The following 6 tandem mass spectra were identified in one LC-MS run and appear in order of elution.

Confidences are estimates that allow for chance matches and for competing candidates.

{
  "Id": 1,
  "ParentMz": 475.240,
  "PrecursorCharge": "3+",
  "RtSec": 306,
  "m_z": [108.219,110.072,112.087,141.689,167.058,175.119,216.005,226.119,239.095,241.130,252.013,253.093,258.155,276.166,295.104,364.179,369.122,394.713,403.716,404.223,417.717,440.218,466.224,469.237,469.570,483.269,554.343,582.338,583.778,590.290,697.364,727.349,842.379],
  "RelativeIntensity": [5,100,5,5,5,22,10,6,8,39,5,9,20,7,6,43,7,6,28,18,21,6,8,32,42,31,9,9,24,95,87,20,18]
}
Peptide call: TRPQVDHDAQTR (confidence 99%)
Annotated peaks:
110.072	H immonium
112.087	R-NH3 immonium
175.119	y1
226.119	int PQ
241.130	b2-NH3
253.093	int DH
258.155	b2
276.166	y2
364.179	y6++
404.223	y3
417.717	b7++
466.224	b8-H2O++
469.237	precursor-H2O+++
469.570	precursor-NH3+++
483.269	b4
554.343	a5
582.338	b5
583.778	y10++
590.290	y5
697.364	b6
727.349	y6
842.379	y7

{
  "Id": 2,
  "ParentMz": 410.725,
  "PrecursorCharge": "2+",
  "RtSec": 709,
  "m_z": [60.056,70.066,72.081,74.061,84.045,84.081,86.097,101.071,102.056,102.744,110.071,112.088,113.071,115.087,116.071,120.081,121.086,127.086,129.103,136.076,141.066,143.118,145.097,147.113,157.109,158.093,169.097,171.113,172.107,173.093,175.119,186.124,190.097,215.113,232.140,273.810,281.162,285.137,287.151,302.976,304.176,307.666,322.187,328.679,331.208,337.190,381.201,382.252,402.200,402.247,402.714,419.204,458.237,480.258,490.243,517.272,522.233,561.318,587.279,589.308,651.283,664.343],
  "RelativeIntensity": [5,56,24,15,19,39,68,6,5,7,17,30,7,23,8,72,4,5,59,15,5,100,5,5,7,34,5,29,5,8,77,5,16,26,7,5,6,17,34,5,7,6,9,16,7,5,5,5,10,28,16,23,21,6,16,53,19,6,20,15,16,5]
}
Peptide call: FRDAVGR (confidence 99%)
Annotated peaks:
72.081	V immonium
112.088	R-NH3 immonium
120.081	F immonium
121.086	F immonium isotope
157.109	y1-H2O
158.093	y1-NH3
175.119	y1
215.113	y2-NH3
232.140	y2
287.151	b2-NH3
304.176	b2
328.679	y6-NH3++
331.208	y3
337.190	y6++
402.247	y4
419.204	b3
490.243	b4
517.272	y5
561.318	a5
589.308	b5

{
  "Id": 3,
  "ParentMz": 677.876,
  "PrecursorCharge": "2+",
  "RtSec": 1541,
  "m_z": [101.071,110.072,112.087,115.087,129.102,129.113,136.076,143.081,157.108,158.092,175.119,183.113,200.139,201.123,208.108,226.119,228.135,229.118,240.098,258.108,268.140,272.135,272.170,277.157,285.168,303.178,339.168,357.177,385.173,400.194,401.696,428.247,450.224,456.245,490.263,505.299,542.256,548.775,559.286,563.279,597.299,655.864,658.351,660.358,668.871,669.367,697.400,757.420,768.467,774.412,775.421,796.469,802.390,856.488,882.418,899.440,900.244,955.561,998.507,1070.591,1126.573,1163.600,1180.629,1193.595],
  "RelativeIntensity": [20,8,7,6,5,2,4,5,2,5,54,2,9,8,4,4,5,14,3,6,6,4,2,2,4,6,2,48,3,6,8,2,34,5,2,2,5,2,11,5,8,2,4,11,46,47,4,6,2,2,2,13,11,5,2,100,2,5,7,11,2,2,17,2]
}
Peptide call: QRDVVVVPTADR (confidence 99%)
Annotated peaks:
101.071	a1
112.087	R-NH3 immonium
129.113	R immonium
157.108	y1-H2O
158.092	y1-NH3
175.119	y1
268.140	b2-NH3
272.135	y2-H2O
285.168	b2
385.173	int PTAD
400.194	b3
542.256	y5-NH3
559.286	y5
658.351	y6
668.871	precursor-H2O++
669.367	precursor-NH3++
697.400	b6
757.420	y7
796.469	b7
856.488	y8
955.561	y9
1070.591	y10
1163.600	b11-NH3
1180.629	b11
Probably co-isolated: VEQVPPQEMAAR (2+, m/z 677.84): b2 229.118, b3 357.177, b4 456.245, y7 802.390, y8 899.440, y9 998.507, y10 1126.573

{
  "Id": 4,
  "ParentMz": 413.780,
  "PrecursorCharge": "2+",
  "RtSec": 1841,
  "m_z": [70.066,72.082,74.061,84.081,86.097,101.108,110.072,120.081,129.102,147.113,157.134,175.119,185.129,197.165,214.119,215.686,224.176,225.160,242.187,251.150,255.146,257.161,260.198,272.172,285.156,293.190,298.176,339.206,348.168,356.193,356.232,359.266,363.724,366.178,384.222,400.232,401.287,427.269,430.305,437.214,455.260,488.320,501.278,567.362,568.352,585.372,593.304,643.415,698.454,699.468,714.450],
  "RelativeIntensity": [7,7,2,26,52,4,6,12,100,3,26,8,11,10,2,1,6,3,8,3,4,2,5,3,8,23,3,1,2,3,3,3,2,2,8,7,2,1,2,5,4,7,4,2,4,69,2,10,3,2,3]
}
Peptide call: KLPSLLR (confidence 99%)
Annotated peaks:
70.066	P immonium
84.081	K-NH3 immonium
86.097	L/I immonium
101.108	a1
175.119	y1
224.176	b2-H2O
225.160	b2-NH3
242.187	b2
293.190	y5++
298.176	int LPS
401.287	y3
488.320	y4
567.362	y5-H2O
585.372	y5
698.454	y6
Probably co-isolated: HLDAVGFTGAPR (3+, m/z 414.22): b2 251.150, y2 272.172, b3 366.178, y4 400.232, b4 437.214, y5 501.278, b6 593.304

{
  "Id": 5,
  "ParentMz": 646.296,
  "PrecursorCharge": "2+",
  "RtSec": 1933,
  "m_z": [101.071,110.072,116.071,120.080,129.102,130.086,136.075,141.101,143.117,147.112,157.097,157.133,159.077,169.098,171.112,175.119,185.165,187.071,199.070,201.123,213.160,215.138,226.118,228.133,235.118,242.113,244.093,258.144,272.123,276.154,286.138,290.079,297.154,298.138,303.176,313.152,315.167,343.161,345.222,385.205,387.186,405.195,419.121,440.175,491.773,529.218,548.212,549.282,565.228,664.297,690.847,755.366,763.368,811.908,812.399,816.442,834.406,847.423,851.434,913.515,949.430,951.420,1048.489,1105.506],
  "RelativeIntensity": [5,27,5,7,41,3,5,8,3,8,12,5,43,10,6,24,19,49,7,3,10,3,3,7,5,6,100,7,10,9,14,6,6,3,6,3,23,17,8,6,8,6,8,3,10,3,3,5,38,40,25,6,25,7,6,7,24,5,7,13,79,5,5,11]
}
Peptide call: DAGVDAVVC(+57.02)EEK (confidence 99%)
Annotated peaks:
129.102	y1-H2O
130.086	y1-NH3
143.117	int AV-CO
147.112	y1
157.097	int GV
159.077	a2
171.112	int AV
187.071	b2
228.133	int AGV
244.093	b3
258.144	y2-H2O
272.123	int GVD
276.154	y2
286.138	int VDA
290.079	int C(+57.02)E
315.167	a4
343.161	b4
385.205	int VDAV
387.186	y3-H2O
405.195	y3
419.121	int C(+57.02)EE
440.175	b5-H2O
529.218	b6
548.212	y4-NH3
565.228	y4
664.297	y5
763.368	y6
834.406	y7
949.430	y8
1048.489	y9
1105.506	y10

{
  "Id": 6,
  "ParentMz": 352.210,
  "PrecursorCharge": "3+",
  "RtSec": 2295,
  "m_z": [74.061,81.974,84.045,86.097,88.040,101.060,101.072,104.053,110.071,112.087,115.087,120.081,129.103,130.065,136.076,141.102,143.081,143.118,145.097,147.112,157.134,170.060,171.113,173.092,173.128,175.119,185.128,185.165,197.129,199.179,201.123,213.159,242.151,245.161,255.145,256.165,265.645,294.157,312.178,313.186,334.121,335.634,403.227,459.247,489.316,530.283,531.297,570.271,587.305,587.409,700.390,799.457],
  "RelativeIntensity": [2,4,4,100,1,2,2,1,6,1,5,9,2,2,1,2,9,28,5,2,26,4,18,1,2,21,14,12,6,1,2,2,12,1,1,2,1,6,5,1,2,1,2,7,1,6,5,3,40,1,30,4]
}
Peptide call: LAAVLGAFHR (confidence 99%)
Annotated peaks:
86.097	L/I immonium
110.071	H immonium
112.087	R-NH3 immonium
115.087	int AA-CO
120.081	F immonium
143.081	int AA
143.118	int AV-CO
157.134	a2
171.113	int AV
175.119	y1
185.128	b2
185.165	int VL-CO
213.159	int VL
242.151	int AAV
256.165	b3
265.645	y4++
294.157	y5++
312.178	y2
459.247	y3
530.283	y4
587.305	y5
700.390	y6
799.457	y7

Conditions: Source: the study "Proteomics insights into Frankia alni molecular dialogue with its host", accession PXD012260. Organism(s): Frankia alni ACN14a. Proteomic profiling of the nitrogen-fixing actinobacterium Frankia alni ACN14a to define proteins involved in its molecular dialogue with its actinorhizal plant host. The digesting enzyme was trypsin. Spectra were acquired on Q Exactive.